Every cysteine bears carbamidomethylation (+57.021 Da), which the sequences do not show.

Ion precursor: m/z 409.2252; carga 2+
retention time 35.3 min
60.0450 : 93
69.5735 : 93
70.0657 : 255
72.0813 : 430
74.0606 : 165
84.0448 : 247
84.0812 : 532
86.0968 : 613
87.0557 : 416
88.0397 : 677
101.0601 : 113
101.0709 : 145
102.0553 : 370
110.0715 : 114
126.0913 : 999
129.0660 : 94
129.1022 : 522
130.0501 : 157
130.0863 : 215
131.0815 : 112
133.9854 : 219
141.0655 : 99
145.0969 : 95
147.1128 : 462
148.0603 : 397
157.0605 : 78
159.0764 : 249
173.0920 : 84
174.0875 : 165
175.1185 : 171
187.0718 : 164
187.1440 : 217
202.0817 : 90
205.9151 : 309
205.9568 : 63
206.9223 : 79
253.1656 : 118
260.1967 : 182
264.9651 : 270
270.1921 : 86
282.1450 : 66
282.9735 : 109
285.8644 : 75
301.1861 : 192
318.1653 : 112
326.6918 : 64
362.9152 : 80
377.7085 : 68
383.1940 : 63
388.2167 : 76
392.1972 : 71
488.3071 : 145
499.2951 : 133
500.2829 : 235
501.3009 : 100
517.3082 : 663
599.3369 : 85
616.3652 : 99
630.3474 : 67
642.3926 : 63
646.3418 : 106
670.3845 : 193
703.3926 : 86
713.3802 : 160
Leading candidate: NSQEVLK, very high
Matched intensity: 37%; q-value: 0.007; Precursor neutral mass: 816.436 Da; Order not fixed by the main ion series: E4-V5
Peak assignments: 60.0450 imm(S) | 72.0813 imm(V) | 84.0448 imm(E-H2O) | 84.0812 imm(K-NH3) | 86.0968 imm(L/I) | 87.0557 a1 | 101.0709 imm(Q) | 102.0553 imm(E) | 129.1022 y1-H2O | 130.0863 y1-NH3 | 147.1128 y1 | 174.0875 a2 | 202.0817 b2 | 260.1967 y2 | 488.3071 y4 | 599.3369 y5-NH3 | 616.3652 y5 | 703.3926 y6

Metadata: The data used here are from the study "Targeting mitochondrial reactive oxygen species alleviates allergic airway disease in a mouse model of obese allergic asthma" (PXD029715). Species listed for the study: Bos taurus and Mus musculus. Lung lysate with NEM and DCP-Bio1; Neutravidin pull-down of sulfenylated proteins; short SDS-PAGE, in-gel trypsin digestion; EASY-nLC 1200 C18 150 min gradient; Q Exactive Plus DDA Top10 HCD. The peptides result from digestion with trypsin. The experiment used Q Exactive Plus as its mass spectrometer.